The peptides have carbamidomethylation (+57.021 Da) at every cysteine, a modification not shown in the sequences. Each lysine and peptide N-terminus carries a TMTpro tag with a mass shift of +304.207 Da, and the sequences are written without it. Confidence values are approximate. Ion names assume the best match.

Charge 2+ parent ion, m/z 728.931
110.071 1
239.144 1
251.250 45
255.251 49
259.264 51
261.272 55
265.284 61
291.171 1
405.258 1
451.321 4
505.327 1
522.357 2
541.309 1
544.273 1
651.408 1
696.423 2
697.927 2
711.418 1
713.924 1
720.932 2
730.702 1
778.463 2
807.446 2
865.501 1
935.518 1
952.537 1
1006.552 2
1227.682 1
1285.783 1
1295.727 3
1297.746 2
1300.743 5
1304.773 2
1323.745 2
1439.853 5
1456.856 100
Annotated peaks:
y1: 451.321
y2: 522.357
y4: 778.463
y5: 865.501
y6: 952.537
b2: 505.327
b5: 807.446
b6: 935.518
b7: 1006.552
p: 1456.856
Plausible peptides:
1. SLSSQQAK (prob. 90%)
Elemental formula: C50[13C]14H111N13[15N]4O20; Matched intensity: 28%; Bonds covered: 6 of 7; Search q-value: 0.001; Measured neutral mass: 1455.847 Da; Order taken from the database: S1-L2

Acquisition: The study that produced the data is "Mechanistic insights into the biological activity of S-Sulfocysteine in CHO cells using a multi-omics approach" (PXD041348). organism=Cricetulus griseus. The sample: run type: fraction series; strain: CHO-K1 GS; material: cells; extract: tryptic peptides, high pH reversed-phase fraction; fraction: fraction 3. Peptides were produced with trypsin as the protease. Mass spectrometer used: timsTOF Pro.